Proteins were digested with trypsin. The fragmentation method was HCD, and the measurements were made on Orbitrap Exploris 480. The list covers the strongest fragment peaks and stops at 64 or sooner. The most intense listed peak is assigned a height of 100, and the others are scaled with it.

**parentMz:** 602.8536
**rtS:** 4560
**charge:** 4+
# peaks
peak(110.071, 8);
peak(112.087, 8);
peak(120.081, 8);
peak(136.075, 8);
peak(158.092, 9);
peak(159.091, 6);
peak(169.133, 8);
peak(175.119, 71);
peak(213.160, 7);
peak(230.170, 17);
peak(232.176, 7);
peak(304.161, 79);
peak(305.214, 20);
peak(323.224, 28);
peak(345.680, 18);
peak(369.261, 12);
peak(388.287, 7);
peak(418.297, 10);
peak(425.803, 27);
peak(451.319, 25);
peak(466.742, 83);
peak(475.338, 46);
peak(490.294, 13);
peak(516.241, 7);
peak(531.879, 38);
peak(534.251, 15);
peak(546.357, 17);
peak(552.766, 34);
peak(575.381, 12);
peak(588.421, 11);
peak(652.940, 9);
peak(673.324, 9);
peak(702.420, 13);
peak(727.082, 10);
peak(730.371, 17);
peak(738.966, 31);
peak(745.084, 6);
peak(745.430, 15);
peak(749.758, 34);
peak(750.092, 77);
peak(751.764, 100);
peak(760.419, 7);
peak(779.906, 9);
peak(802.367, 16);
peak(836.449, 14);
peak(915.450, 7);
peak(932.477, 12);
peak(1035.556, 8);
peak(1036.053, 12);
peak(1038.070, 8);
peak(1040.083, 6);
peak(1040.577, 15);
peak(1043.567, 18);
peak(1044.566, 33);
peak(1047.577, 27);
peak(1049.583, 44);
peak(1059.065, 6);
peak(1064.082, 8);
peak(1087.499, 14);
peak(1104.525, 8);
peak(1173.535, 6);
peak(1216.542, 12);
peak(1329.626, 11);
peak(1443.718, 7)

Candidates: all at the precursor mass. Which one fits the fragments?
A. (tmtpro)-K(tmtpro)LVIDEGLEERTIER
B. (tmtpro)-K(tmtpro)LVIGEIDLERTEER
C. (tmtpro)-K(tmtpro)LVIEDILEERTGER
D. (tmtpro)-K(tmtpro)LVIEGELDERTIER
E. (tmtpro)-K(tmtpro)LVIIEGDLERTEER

(tmtpro)-K(tmtpro)LVIIEGDLERTEER (E).

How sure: confident
Fragment assignments:
466.74	y7 2+
304.16	y2
175.12	y1
475.34	b3 2+
531.88	b4 2+
552.77	y9 2+
738.97	b8 2+
425.80	b2 2+
305.21	whole tag
345.68	y5 2+
730.37	y12 2+
802.37	y6-NH3
745.43	b14 3+
534.25	y4
836.45	y14 2+
1087.50	y9-NH3
702.42	b13 3+
932.48	y7
1216.54	y10-NH3
369.26	b1 2+
588.42	b5 2+
1329.63	y11-NH3
673.32	y5-NH3
158.09	y1-NH3
779.91	y13 2+
652.94	b6 2+
112.09	R-NH3 immonium
1104.53	y9
516.24	y4-H2O
915.45	y7-NH3
213.16	internal LV